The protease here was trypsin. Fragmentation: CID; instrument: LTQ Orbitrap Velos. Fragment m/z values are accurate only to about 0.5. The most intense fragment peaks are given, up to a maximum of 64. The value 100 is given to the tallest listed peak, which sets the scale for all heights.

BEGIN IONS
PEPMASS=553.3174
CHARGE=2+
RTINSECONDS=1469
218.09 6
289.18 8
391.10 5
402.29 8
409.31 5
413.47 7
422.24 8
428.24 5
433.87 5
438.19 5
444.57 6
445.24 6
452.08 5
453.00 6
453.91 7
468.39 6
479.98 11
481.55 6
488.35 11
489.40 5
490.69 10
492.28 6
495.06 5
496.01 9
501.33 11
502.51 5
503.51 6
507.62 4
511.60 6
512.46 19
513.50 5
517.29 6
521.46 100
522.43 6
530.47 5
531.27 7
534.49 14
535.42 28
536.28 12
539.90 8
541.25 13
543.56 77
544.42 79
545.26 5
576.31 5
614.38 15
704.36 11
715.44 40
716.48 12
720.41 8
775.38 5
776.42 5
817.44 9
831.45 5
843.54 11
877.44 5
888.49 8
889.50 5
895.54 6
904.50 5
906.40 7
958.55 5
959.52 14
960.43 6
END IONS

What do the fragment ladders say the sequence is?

The precursor has m/z 553.3174 and charge 2+, which gives a neutral mass of 1104.620 Da.

y series, read from the C-terminus, beginning at water plus a proton (19.018):
y2 218.09: +199.07 = possibly A + K/Q (order not shown)
y3 289.18: +71.09 = A
y4 402.29: +113.11 = L/I
y5 501.33: +99.04 = V
y6 614.38: +113.05 = L/I
y7 715.44: +101.06 = T
y8 843.54: +128.10 = K/Q
y9 958.55: +115.01 = D
What remains between the final y ion and the whole peptide (MH+)? 147.08 = a gap consistent with F, or M(+15.99)

b series, N-terminal residue first, counted from a proton (1.007):
b? 391.10: +390.09 = an open gap
b? 492.28: +101.18 = T
b? 704.36: +212.08 = possibly D + P, or L/I + V (order not shown)
b? 817.44: +113.08 = L/I
b? 888.49: +71.05 = A
b? 959.52: +71.03 = A
What is left from the last b ion to MH+ less water: 128.10 = K/Q

From these steps alone: [gap 147.08]D(K/Q)TLVLAA(K/Q). Any L could be I.

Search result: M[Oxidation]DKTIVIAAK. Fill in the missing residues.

M[Oxidation] accounts for the 147.08 gap (calc. 147.035).
Total: 1104.621 Da calculated, 1104.620 Da from the precursor.

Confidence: very strong
Interpreted peaks:
- 544.42: precursor-H2O++
- 715.44: y7+
- 614.38: y6+
- 959.52: b9+
- 716.48: y7+ isotope
- 479.98: y9++
- 704.36: b6+
- 501.33: y5+
- 843.54: y8+
- 817.44: b7+
- 888.49: b8+
- 422.24: y8++
- 289.18: y3+
- 402.29: y4+
- 960.43: b9+ isotope
- 492.28: b4+
- 218.09: y2+
- 889.50: b8+ isotope
- 958.55: y9+
- 391.10: b3+
- 502.51: y5+ isotope